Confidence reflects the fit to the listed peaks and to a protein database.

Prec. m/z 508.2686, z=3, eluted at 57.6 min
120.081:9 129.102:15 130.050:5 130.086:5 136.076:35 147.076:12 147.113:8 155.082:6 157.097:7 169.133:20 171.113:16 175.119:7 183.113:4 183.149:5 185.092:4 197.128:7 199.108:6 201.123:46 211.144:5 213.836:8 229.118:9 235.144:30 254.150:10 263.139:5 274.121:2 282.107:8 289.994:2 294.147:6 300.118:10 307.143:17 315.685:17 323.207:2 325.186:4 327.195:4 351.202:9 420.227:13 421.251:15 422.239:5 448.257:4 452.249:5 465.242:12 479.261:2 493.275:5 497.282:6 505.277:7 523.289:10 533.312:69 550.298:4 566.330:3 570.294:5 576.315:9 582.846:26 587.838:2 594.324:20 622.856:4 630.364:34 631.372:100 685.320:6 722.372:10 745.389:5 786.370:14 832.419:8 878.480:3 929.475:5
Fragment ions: [(147.11, "y(1)"), (307.14, "y(2)"), (420.23, "y(3)"), (533.31, "y(4)"), (630.36, "y(5)"), (315.69, "y(5)^2"), (745.39, "y(6)"), (832.42, "y(7)"), (929.48, "y(8)"), (465.24, "y(8)^2"), (199.11, "b(2)"), (452.25, "b(5)"), (523.29, "b(6)"), (594.32, "b(7)"), (129.10, "y(1)-18"), (130.09, "y(1)-17"), (505.28, "b(6)-18"), (576.32, "b(7)-18"), (171.11, "a(2)"), (566.33, "a(7)"), (254.15, "internal PGV"), (282.11, "internal PSD-18"), (300.12, "internal PSD"), (325.19, "internal PGVA"), (351.20, "internal PPGV"), (422.24, "internal PPGVA"), (493.28, "internal PPGVAA")]
Candidates:
* TPPGVAAPSDPLLC[Carbamidomethyl]K - 0.99
Formula: C67H111N17O21S | Precursor mass error: -1.4 ppm | Backbone bonds with an ion: 11 of 14 | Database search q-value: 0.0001 | Taxon: Mus musculus | Observed mass: 1521.784 Da | Order not shown by the fragments: T1-P2, P3-V5

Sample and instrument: The biological material was derived from Mus musculus. Experimental condition: strain: mHippoE-2; material: hippocampal cell line lysate; extract: RNA pulldown, streptavidin-agarose, biotin elution. Digestion enzyme: trypsin. Instrument of acquisition: Q Exactive HF.